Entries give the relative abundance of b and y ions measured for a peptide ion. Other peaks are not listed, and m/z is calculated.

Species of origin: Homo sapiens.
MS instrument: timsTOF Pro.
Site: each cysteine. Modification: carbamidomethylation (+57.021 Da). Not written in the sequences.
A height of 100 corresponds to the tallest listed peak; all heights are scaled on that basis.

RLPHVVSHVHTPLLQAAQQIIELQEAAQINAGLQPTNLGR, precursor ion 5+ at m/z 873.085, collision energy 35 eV
329.188	39	y6++
345.224	16	y3
459.267	23	y4
513.304	35	b9++
560.315	19	y5
570.810	31	y11++
581.833	32	b10++
657.368	100	y6
737.425	51	b13++
785.426	29	y7
789.473	8	b7
793.968	26	b14++
857.997	9	b15++
890.969	38	y17++
893.515	35	b16++
898.510	21	y8
926.532	31	b8
929.034	38	b17++
955.532	10	y9
993.063	37	b18++
1026.569	20	y10
1057.093	39	b19++
1113.635	32	b20++
1125.116	30	y21++
1140.612	13	y11
1162.659	40	b10
1253.696	34	y12

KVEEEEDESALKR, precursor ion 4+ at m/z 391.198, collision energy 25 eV
303.214	35	y2
352.208	24	y6++
357.213	70	b3
409.722	73	y7++
416.298	100	y3
474.243	91	y8++
486.256	38	b4
487.335	86	y4
574.367	98	y5
615.298	73	b5
703.410	56	y6
818.437	37	y7

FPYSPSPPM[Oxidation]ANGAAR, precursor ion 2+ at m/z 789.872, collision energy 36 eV
245.128	60	b2
408.192	49	b3
495.224	42	b4
559.295	18	y6
679.309	46	b6
706.330	100	y7
803.383	45	y8
900.436	59	y9
1084.520	17	y11
1171.552	21	y12

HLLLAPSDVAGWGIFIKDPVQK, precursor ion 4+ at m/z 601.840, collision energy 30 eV
251.150	65	b2
275.171	34	y2
364.234	50	b3
366.724	42	b7++
374.240	98	y3
424.237	89	b8++
471.293	61	y4
477.318	91	b4
487.787	63	y8++
544.329	56	y9++
548.355	100	b5
572.840	40	y10++
586.320	30	y5
714.414	49	y6
729.909	30	y13++
732.440	40	b7
779.443	34	y14++
827.499	27	y7
836.956	70	y15++
845.969	5	b16++
847.467	91	b8
880.473	62	y16++
946.536	22	b9
974.567	27	y8
1017.573	11	b10
1087.651	12	y9
1144.672	25	y10

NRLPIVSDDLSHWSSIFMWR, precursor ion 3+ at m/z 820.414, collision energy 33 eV
361.198	56	y2
384.235	74	b3
492.239	37	y3
505.767	85	b9++
594.372	100	b5
625.300	90	y9++
639.307	33	y4
674.354	59	b12++
693.441	41	b6
752.391	72	y5
810.910	27	b14++
839.423	63	y6
895.500	52	b8
926.455	32	y7
984.502	41	b17++
1010.527	43	b9
1050.023	37	b18++
1095.046	47	y18++
1112.535	47	y8
1143.062	95	b19++
1210.643	9	b11

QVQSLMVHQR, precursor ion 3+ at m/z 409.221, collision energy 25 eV
303.178	29	y2
435.734	33	y7++
440.236	100	y3
499.764	44	y8++
539.305	63	y4
549.298	28	y9++
556.309	25	b5
670.345	43	y5
783.429	7	y6
870.461	47	y7

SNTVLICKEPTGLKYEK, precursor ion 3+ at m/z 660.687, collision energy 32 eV
369.213	58	y6++
402.198	100	b4
468.263	57	y8++
515.282	62	b5
567.314	57	y4
622.321	59	b11++
628.366	7	b6
676.848	44	y11++
789.932	61	y13++
839.466	56	y14++
935.520	23	y8
1045.535	38	b9

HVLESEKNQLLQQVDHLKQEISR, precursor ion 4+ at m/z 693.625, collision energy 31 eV
237.135	16	b2
262.151	13	y2
350.219	21	b3
375.235	35	y3
412.219	35	b7++
469.241	48	b8++
479.261	38	b4
504.278	66	y4
505.791	62	y8++
533.270	24	b9++
566.293	20	b5
589.812	42	b10++
612.838	43	y10++
632.336	35	y5
646.354	39	b11++
676.868	39	y11++
695.336	38	b6
740.897	38	y12++
760.431	26	y6
797.439	100	y13++
823.431	17	b7
853.981	70	y14++
873.515	20	y7
918.010	30	y15++
975.032	33	y16++
1065.532	24	b9
1125.601	20	y9
1419.759	4	b12

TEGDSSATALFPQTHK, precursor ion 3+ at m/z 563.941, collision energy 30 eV
288.119	61	b3
305.669	47	y5++
379.203	63	y6++
385.219	52	y3
403.146	60	b4
490.178	42	b5
513.278	46	y4
577.210	45	b6
610.331	100	y5
648.247	35	b7
730.362	54	y14++
749.295	60	b8
757.399	60	y6
820.332	33	b9
870.483	6	y7
941.520	33	y8
1042.568	30	y9
1080.484	34	b11

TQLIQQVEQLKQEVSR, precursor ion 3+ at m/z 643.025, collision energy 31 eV
230.114	21	b2
262.151	26	y2
343.198	67	b3
361.219	18	y3
430.253	32	y7++
456.282	42	b4
490.262	20	y4
494.283	39	y8++
558.804	42	y9++
584.340	30	b5
608.338	56	y10++
618.321	49	y5
672.367	75	y11++
712.399	17	b6
736.397	84	y12++
746.416	58	y6
792.939	100	y13++
811.467	18	b7
849.481	63	y14++
859.500	28	y7
913.510	25	y15++
940.510	17	b8
987.558	20	y8
1116.601	20	y9
1343.728	24	y11

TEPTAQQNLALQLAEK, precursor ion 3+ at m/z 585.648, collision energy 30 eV
276.155	54	y2
347.193	53	y3
351.213	81	y6++
429.198	41	b4
460.277	39	y4
500.235	24	b5
588.335	35	y5
628.294	46	b6
628.354	41	y11++
701.419	100	y6
756.352	38	b7
762.923	57	y14++
772.456	63	y7
870.395	43	b8
885.540	43	y8
999.583	61	y9

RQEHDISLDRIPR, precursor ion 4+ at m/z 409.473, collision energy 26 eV
271.182	7	y4++
272.172	61	y2
285.167	56	b2
385.238	76	y6++
385.256	69	y3
414.210	100	b3
428.754	99	y7++
433.709	51	b7++
485.296	85	y8++
542.809	55	y9++
547.765	85	b9++
551.268	59	b4
666.295	35	b5
779.379	38	b6
856.500	42	y7

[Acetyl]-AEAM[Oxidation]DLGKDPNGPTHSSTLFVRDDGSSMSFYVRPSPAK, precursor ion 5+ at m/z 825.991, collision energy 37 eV
243.098	100	b2
314.135	85	b3
402.235	57	y4
459.264	40	y8++
495.216	52	b9++
499.287	31	y5
532.798	98	y9++
576.197	66	b5
576.314	49	y10++
641.834	56	y11++
655.389	38	y6
689.281	45	b6
728.866	64	y13++
754.457	35	y7
757.377	60	y14++
796.854	98	b15++
814.891	53	y15++
872.404	57	y16++
874.398	76	b8
917.520	16	y8
950.455	90	y17++
989.424	54	b9
1064.589	8	y9
1200.520	45	b11
1336.150	31	y24++

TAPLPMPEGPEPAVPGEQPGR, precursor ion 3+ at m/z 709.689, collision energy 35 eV
270.145	57	b3
370.688	65	y7++
383.229	26	b4
457.252	100	y4
586.294	40	y5
611.322	90	b6
617.315	43	y12++
643.316	46	y6
710.347	63	y14++
740.369	71	y7
758.873	38	y15++
837.417	47	b8
839.437	29	y8
872.920	58	y17++
894.439	25	b9
1007.527	38	y10
1120.534	23	b11
1387.693	61	b14